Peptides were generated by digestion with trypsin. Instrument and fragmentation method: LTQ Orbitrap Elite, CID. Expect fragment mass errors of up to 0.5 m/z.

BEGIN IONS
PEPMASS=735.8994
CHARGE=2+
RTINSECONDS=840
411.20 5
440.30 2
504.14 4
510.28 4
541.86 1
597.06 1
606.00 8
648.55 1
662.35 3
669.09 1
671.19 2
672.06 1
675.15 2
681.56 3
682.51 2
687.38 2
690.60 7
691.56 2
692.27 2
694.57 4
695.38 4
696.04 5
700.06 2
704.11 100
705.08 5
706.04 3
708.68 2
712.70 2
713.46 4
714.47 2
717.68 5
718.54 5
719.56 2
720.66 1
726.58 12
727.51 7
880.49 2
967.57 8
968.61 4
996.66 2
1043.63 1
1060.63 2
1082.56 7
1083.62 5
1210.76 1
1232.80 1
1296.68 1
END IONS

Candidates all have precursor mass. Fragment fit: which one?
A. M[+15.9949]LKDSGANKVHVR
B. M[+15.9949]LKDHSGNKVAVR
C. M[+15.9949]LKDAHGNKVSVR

A fits best. Count the b and y ions that match: 15 for A, 9 for B and 10 for C.

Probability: 99%
Peaks accounted for:
411.20  y3
504.14  b4
510.28  y4
606.00  y11^2
662.35  y12^2
726.58  precursor-H2O^2
967.57  y9
968.61  y9 13C
1082.56  y10
1083.62  y10 13C
1296.68  b12